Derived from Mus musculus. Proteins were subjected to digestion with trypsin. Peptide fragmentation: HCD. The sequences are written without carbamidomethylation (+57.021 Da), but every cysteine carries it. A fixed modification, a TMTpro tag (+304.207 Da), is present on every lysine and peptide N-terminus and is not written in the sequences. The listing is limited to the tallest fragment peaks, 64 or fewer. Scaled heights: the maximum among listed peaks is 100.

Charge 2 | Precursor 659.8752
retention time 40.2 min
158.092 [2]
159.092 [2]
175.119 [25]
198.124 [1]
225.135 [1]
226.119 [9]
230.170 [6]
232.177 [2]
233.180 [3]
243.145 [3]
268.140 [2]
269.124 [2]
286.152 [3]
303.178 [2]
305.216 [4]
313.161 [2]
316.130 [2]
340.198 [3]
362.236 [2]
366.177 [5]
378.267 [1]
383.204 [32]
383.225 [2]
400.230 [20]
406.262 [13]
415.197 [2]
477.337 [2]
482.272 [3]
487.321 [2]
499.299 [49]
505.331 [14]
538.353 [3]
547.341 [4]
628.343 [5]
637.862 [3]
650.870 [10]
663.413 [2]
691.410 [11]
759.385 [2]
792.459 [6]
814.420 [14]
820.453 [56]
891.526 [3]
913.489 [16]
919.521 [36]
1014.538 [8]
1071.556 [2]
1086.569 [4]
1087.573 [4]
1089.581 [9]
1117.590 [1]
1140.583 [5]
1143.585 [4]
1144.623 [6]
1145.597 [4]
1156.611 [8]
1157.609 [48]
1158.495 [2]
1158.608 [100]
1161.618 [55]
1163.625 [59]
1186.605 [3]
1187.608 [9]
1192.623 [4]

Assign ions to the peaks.
175.12 is y(1) +R; 303.18 is y(2) +Q; 400.23 is y(3) +P; 499.30 is y(4) +V; 628.34 is y(5) +E; 814.42 is y(6) +W; 913.49 is y(7) +V; 406.26 is b(1) +T; 505.33 is b(2) +V; 691.41 is b(3) +W; 820.45 is b(4) +E; 919.52 is b(5) +V; 1144.62 is b(7) +PQ; 158.09 is y(1)-NH3; 286.15 is y(2)-NH3; 383.20 is y(3)-NH3; 482.27 is y(4)-NH3; 487.32 is b(2)-H2O; 378.27 is a(1); 477.34 is a(2); 663.41 is a(3); 792.46 is a(4); 891.53 is a(5); 650.87 is precursor-H2O++; 198.12 is internal PQ-CO; 226.12 is internal PQ; 316.13 is internal WE; 415.20 is internal VWE; 159.09 is Imm-W; 305.22 is whole tag

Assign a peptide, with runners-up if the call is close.
TVWEVPQR
Probability: 0.99

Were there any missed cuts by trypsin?
No.

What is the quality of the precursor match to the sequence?
The error is -0.6 ppm relative to the theoretical m/z of 659.8756.

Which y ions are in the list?
y1, y2, y3, y4, y5, y6 and y7.

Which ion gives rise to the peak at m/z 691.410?
m/z 691.410 is b(3): the first 3 residues (TVW), charge 1+.